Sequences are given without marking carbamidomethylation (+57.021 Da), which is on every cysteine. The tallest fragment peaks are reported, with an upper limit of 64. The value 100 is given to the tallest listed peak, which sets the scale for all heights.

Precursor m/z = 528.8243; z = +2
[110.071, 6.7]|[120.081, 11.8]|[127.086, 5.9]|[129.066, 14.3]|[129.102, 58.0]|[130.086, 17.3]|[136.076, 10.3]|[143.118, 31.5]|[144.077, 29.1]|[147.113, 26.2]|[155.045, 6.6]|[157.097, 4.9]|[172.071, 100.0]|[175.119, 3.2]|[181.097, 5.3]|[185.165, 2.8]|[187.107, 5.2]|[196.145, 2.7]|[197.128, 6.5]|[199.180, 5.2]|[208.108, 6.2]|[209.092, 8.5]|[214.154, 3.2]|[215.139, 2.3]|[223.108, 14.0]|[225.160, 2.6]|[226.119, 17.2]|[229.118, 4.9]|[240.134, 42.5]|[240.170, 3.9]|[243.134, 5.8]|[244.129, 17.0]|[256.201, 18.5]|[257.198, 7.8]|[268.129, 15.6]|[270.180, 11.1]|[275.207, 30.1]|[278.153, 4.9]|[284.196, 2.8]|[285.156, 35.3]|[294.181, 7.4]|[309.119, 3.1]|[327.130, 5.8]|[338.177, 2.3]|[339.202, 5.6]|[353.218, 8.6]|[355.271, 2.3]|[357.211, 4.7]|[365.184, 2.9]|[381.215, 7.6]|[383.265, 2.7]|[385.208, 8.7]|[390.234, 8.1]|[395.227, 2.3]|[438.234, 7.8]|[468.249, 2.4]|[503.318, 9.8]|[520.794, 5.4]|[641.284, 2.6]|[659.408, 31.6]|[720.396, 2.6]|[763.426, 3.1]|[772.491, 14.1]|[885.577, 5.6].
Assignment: (carb)-QILGVIDKK - likely, 75%
Precursor neutral mass: 1055.634 Da
Fragment ions: y1 = 147.113; y2 = 275.207; y3 = 390.234; y4 = 503.318; y6 = 659.408; y7 = 772.491; y8 = 885.577; b1 = 172.071; b2 = 285.156; y1-H2O = 129.102; y1-NH3 = 130.086; y2-H2O = 257.198; b2-NH3 = 268.129; b3-NH3 = 381.215; b4-NH3 = 438.234; a1 = 144.077; internal GV = 157.097; internal ID = 229.118; internal DK = 244.129; internal LGV = 270.180; internal ILG = 284.196; internal IDK = 357.211; internal ILGV = 383.265; internal GVID = 385.208

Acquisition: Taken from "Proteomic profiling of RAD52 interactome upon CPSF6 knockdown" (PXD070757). The sample material stems from Homo sapiens. The sample: strain: HEK293T; material: cells; genotype: control shRNA; treatment: RAD52-FLAG bait; extract: anti-FLAG immunoprecipitation. Enzyme used for proteolysis: trypsin. Spectra were acquired by HCD fragmentation; the instrument was Q Exactive.